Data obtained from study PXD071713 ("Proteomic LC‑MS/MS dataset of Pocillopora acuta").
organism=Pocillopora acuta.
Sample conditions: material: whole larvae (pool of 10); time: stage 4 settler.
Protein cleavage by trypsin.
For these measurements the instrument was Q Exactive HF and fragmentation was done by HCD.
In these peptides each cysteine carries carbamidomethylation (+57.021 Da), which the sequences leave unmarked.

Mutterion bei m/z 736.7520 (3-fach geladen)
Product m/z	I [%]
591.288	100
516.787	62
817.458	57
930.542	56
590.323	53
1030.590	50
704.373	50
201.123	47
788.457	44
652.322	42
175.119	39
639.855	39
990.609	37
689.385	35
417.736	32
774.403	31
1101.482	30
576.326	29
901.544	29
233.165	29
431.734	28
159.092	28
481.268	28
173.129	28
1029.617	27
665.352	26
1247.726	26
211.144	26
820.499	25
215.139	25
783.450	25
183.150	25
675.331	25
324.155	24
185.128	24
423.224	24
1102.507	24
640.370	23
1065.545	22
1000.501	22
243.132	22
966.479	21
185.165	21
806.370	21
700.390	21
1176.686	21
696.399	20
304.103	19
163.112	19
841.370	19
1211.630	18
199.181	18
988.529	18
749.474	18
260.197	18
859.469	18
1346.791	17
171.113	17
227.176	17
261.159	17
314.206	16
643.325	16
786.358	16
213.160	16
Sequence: KAM[Oxidation]APHPLVAFVLLLPFGDR (confidence 99%)
Precursor error: +2.4 ppm; Matched intensity: 37%; Backbone bonds with an ion: 10 of 19; Observed mass: 2207.234 Da; Order not fixed by the main ion series: K1-H6, P7-L8, P16-D19
Ion assignments: y1 (175.119) | b8-NH3(2+) (423.224) | b8(2+) (431.734) | b9(2+) (481.268) | b10(2+) (516.787) | b11(2+) (590.323) | y5 (591.288) | b12(2+) (639.855) | b6 (652.322) | b13(2+) (696.399) | y6 (704.373) | y7 (817.458) | y8 (930.542) | y9 (1029.617) | y10 (1176.686) | y11 (1247.726) | y12 (1346.791)